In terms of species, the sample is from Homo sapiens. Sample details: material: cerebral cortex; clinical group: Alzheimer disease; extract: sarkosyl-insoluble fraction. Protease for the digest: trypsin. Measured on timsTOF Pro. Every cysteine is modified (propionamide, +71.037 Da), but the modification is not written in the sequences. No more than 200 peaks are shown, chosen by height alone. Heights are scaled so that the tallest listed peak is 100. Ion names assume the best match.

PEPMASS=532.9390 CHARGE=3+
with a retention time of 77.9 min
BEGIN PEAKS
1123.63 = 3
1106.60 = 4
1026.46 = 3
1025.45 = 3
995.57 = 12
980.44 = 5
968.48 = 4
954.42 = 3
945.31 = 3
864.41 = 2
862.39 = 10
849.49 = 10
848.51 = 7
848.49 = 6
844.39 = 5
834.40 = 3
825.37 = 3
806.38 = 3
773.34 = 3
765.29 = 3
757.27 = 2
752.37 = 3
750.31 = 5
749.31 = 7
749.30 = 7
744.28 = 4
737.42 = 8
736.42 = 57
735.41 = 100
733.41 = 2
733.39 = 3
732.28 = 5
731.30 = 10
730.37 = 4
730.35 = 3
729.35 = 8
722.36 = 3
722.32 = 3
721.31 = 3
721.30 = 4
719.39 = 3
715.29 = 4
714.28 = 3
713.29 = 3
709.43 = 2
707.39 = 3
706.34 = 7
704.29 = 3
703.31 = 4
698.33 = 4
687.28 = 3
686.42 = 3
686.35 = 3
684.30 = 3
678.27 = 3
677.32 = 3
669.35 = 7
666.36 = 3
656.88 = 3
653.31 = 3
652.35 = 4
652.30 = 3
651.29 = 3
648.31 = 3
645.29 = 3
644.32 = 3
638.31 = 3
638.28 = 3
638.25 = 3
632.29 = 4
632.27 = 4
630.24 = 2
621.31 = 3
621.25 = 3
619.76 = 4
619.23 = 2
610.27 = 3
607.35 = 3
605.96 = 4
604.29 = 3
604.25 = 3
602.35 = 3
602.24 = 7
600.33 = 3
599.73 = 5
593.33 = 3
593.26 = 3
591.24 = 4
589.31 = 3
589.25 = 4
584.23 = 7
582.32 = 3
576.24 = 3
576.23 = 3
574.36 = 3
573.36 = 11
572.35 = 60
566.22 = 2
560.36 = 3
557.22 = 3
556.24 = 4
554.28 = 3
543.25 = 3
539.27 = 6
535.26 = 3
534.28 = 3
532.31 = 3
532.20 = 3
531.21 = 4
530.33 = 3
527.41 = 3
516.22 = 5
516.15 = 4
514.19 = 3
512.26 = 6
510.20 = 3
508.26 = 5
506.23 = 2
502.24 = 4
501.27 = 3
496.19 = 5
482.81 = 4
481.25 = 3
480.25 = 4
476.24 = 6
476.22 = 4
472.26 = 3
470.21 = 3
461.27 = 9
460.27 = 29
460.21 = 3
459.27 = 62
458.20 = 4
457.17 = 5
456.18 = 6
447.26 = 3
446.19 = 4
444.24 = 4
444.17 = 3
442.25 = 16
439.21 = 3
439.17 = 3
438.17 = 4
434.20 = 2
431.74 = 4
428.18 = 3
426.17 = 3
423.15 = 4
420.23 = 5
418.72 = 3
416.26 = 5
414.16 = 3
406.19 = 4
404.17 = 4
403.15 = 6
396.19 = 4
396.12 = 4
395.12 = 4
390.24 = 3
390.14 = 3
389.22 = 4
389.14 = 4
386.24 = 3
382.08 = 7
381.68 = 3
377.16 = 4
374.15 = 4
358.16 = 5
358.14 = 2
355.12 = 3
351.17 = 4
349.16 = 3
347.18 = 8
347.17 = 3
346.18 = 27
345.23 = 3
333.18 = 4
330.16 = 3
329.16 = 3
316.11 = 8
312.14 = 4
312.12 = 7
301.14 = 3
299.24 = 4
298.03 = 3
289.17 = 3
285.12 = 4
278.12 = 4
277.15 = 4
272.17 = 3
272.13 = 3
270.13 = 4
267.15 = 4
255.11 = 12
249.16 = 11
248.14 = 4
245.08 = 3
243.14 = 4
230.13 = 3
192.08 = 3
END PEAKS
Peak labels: 289.17: y(2) +NR | 346.18: y(3) +G | 459.27: y(4) +L | 572.35: y(5) +I | 735.41: y(6) +Y | 848.51: y(7) +I | 995.57: y(8) +F | 1123.63: y(9) +Q | 480.25: y(12)+++ +DEA | 403.15: b(4) | 602.24: b(6) +AQ | 749.31: b(7) +F | 862.39: b(8) +I | 1025.45: b(9) +Y | 272.13: y(2)-NH3 | 329.16: y(3)-NH3 | 1106.60: y(9)-NH3 | 456.18: b(5)-H2O | 584.23: b(6)-H2O | 731.30: b(7)-H2O | 732.28: b(7)-NH3 | 844.39: b(8)-H2O | 834.40: a(8) | 245.08: int DE | 249.16: int IY-CO | 277.15: int IY | 316.11: int DEA | 347.17: int AQF | 390.24: int IYI | 444.17: int DEAQ | 476.22: int EAQF | 347.18: y(3) isotope | 460.27: y(4) isotope | 573.36: y(5) isotope | 574.36: y(5) 2nd isotope | 736.42: y(6) isotope | 737.42: y(6) 2nd isotope | 750.31: b(7) isotope | 1026.46: b(9) isotope
Possible peptides:
1. GTDEAQFIYILGNR	very high
Mods: none
Elemental formula: C71H109N19O23
Precursor error: +0.5 ppm
Intensity explained: 46%
Protein match: Annexin A6 (ANXA6, P08133)
Position in protein: 193-206
Neutral mass: 1595.795 Da
Order not fixed by the main ion series: G1-T2, D3-E4, N13-R14